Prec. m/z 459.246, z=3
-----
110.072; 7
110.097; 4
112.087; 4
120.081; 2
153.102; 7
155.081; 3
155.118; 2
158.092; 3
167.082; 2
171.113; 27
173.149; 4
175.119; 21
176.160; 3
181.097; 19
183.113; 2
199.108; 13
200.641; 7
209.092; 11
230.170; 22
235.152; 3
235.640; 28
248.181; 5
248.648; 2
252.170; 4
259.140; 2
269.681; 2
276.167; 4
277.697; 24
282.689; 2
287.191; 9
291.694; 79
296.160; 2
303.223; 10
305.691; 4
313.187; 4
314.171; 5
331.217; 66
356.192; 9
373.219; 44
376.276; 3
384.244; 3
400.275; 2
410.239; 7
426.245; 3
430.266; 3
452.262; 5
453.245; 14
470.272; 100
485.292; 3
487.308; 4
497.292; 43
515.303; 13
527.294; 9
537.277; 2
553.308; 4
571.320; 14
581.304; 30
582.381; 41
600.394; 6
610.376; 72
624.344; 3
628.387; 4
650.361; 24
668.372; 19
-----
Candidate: (+229.16)-TPS(+79.97)LPTPPTR (0.85) or (+229.16)-TPSLPT(+79.97)PPTR (0.15)
Same sequence; the site is what is uncertain.
Modified residues: a TMT 6/10/11-plex tag on the N-terminus and phosphorylation on S3; Explained intensity: 63%; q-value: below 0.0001; Order not fixed by the main ion series: P2-L4
Ion assignments (best match): y_4 470.272, b_4-H3PO4 610.376, b_1 331.217, y_3 373.219, b_3-H3PO4 497.292, y_4(2+) 235.640, internal-PT-CO 171.113, y_6-H2O 650.361, intact tag 230.170, y_1 175.119, internal-PT-H2O 181.097, y_6 668.372, parent-H2O(3+) 453.245, y_5 571.320, internal-PT 199.108, a_1 303.223, y_3-NH3 356.192, y_4-H2O 452.262, y_5-H2O 553.308, imm. R-NH3 112.087, y_2 276.167, y_1-NH3 158.092, y_2-NH3 259.140, a_2 400.275, internal-PTP 296.160

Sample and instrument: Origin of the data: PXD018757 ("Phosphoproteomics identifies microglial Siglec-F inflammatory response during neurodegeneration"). In terms of species, the sample is from Mus musculus. Sample conditions: method: TMT labelled, phosphopeptide enrichment, LC-MS/MS. Proteolysis: trypsin. For these spectra the fragmentation method was HCD.